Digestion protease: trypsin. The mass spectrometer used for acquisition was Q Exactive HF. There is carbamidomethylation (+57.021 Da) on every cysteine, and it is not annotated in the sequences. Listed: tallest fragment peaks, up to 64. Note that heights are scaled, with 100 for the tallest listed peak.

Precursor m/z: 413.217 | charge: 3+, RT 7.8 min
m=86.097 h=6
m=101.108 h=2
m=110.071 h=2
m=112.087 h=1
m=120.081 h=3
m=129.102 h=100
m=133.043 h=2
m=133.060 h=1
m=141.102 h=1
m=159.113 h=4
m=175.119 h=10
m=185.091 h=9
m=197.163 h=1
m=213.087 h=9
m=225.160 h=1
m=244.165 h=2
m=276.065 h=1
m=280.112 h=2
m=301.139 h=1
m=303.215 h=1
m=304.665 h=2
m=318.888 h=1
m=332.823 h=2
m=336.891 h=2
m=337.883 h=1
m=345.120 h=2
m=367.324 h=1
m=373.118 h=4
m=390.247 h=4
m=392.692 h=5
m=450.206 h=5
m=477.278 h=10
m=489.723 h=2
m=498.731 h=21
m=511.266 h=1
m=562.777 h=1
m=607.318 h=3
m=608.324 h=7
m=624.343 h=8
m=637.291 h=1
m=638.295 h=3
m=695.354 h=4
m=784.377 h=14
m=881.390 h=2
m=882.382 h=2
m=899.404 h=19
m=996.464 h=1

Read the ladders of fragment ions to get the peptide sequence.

Charge 3+ and m/z 413.217 put the neutral mass of the precursor at 1236.629 Da.

y series (read from the C-terminus; start 19.018, water plus a proton):
y1 175.119: +156.101 = R
y2 303.215: +128.096 = K
y3 390.247: +87.032 = S
y4 477.278: +87.031 = S
y5 624.343: +147.065 = F
y6 784.377: +160.034 = C(+57.02)
y7 899.404: +115.027 = D
y8 996.464: +97.060 = P
End of the y ladder to MH+: 241.17 = possibly K + L/I (order not shown)

The steps fix <gap 241.17>PDCFSSKR, where a mass stands for residues that they leave open.

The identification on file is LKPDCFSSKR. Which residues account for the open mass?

- LK: calculated 241.179, observed 241.17
The whole peptide comes to 1236.628 Da, against 1236.629 measured.

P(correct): 0.99
Labelled peaks:
86.097  imm. L/I
101.108  imm. K
112.087  imm. R-NH3
120.081  imm. F
133.043  imm. C(cam)
175.119  y1
185.091  int(PD-CO)
213.087  int(PD)
225.160  b2-NH3
276.065  int(DC)
303.215  y2
332.823  y8 3+
373.118  int(PDC)
390.247  y3
392.692  y6 2+
450.206  y7 2+
477.278  y4
489.723  y8-H2O 2+
498.731  y8 2+
562.777  y9 2+
607.318  y5-NH3
624.343  y5
784.377  y6
881.390  y7-H2O
882.382  y7-NH3
899.404  y7
996.464  y8